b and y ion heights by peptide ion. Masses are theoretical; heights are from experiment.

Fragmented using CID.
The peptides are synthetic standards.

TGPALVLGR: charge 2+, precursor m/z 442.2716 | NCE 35
159.076	1	b2
175.119	2	y1
232.140	7	y2
256.129	1	b3
327.166	6	b4
345.224	11	y3
363.237	100	y7++
391.748	4	y8++
539.319	8	b6
557.377	12	y5
628.414	3	y6
652.403	5	b7
725.467	5	y7

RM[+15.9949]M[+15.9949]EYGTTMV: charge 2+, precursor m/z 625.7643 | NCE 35
249.127	15	y2
350.174	7	y3
451.179	5	b3
501.705	31	b8++
508.244	16	y5
567.225	100	b9++
580.222	9	b4
671.307	5	y6
743.285	13	b5
800.349	5	y7
901.354	20	b7
1002.402	47	b8
1133.442	4	b9

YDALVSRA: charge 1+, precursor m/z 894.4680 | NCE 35
350.135	2	b3
463.219	1	b4
545.341	11	y5
562.287	2	b5
616.378	100	y6
805.420	15	b7

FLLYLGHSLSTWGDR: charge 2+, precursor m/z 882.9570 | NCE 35
261.160	4	b2
347.167	4	y3
374.244	9	b3
529.754	4	y9++
533.247	6	y4
537.307	12	b4
558.265	3	y10++
566.313	2	b10++
614.807	15	y11++
634.294	9	y5
650.391	6	b5
696.339	31	y12++
707.413	5	b6
721.326	24	y6
752.881	46	y13++
809.423	7	y14++
834.410	21	y7
844.472	24	b7
921.442	50	y8
931.504	11	b8
1044.588	8	b9
1058.501	45	y9
1115.523	100	y10
1131.620	7	b10
1228.607	38	y11
1232.667	3	b11
1391.670	12	y12
1418.747	4	b12
1475.768	1	b13
1504.754	5	y13
1590.795	9	b14